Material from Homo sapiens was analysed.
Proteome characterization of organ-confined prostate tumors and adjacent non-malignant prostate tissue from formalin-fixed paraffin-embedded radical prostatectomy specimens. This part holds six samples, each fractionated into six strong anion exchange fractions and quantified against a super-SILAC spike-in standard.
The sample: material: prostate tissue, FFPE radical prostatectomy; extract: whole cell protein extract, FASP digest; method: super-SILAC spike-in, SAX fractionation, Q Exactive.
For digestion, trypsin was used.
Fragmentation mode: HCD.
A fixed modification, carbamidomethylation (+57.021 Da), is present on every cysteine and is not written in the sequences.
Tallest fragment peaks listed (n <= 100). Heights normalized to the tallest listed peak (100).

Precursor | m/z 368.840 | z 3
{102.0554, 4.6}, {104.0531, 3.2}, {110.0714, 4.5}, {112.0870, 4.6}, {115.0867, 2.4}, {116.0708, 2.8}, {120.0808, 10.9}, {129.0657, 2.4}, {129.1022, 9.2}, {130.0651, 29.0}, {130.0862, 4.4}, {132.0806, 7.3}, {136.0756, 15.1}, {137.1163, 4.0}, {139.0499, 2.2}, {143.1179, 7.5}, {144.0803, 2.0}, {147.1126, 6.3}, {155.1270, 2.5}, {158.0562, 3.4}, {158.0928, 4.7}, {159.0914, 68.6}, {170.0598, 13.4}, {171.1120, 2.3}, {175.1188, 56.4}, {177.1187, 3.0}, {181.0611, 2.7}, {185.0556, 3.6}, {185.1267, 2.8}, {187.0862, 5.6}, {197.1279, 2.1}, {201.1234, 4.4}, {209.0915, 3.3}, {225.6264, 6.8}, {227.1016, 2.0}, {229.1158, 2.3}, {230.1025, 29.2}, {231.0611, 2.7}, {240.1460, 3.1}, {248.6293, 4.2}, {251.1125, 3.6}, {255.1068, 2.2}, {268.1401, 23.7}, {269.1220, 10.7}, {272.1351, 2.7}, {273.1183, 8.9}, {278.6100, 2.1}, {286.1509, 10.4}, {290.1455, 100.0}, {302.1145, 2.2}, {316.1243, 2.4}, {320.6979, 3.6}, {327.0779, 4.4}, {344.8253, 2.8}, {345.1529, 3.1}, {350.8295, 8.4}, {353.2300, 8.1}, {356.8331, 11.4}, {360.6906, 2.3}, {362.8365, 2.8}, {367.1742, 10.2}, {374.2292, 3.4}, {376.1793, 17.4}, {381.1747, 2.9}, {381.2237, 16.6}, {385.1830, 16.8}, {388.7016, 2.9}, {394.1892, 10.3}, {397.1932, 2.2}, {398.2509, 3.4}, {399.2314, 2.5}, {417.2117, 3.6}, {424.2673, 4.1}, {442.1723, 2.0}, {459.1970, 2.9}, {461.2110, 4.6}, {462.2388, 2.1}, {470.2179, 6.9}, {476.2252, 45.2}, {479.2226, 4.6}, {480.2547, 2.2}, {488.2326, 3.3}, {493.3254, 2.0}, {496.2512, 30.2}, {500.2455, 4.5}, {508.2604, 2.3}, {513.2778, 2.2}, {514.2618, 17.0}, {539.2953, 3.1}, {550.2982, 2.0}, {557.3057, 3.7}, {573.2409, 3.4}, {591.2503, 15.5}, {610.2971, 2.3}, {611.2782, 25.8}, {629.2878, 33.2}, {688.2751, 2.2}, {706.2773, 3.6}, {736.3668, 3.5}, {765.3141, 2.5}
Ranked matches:
* ERLDDWDR [99%]
PTMs: none; Theoretical neutral mass: 1103.4996 Da; Explained intensity: 61%; Backbone bonds with an ion: 7 of 7; Taxon: Homo sapiens
Peak identities:
290.1455 y(2)
159.0914 imm(W)
175.1188 y(1)
476.2252 y(3)
629.2878 b(5)
496.2512 b(4)-H2O
230.1025 y(3)-NH3^2
611.2782 b(5)-H2O
268.1401 b(2)-H2O
514.2618 b(4)
381.2237 b(3)-H2O
591.2503 y(4)
269.1220 b(2)-NH3
286.1509 b(2)
273.1183 y(2)-NH3
158.0928 y(1)-NH3
102.0554 a(1)
112.0870 imm(R-NH3)
500.2455 internal-RLDD
201.1234 internal-LD-CO
248.6293 b(4)-H2O^2
706.2773 y(5)
573.2409 y(4)-H2O
488.2326 y(7)^2
459.1970 y(3)-NH3
362.8365 precursor-H2O^3
272.1351 y(2)-H2O
231.0611 internal-DD
399.2314 b(3)
229.1158 internal-LD
302.1145 internal-DW